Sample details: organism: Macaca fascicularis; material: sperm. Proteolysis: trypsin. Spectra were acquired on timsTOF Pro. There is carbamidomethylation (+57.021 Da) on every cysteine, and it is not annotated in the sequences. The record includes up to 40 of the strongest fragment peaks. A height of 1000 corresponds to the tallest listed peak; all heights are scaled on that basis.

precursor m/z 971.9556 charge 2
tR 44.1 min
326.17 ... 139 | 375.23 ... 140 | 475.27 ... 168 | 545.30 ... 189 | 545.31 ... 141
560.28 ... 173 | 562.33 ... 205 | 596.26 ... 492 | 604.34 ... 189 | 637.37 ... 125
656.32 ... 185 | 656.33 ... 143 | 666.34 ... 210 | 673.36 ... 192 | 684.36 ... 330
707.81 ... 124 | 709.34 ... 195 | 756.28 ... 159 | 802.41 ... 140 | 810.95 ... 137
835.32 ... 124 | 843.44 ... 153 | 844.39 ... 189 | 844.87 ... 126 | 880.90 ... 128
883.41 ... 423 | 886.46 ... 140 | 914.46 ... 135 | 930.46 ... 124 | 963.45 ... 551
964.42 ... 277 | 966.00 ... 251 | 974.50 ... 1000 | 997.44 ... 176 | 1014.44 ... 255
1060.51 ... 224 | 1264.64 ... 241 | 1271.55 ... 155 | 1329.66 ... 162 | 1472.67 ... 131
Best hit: ALAFAAQQQMSSIEYER
Est. probability: 90%
Alternatives: n/a
Monoisotopic mass: 1941.9255 Da | Share of listed intensity explained: 34% | Bonds covered: 7 of 16 | Order taken from the database: A1-A3, F4-A6, E14-R17
Interpreted peaks:
b6+ 545.30
y4+ 596.26
b7-NH3+ 656.33
b7+ 673.36
y5+ 709.34
y14++ 844.39
y7+ 883.41
precursor-NH3++ 963.45
y8+ 1014.44
b10+ 1060.51
b13-H2O+ 1329.66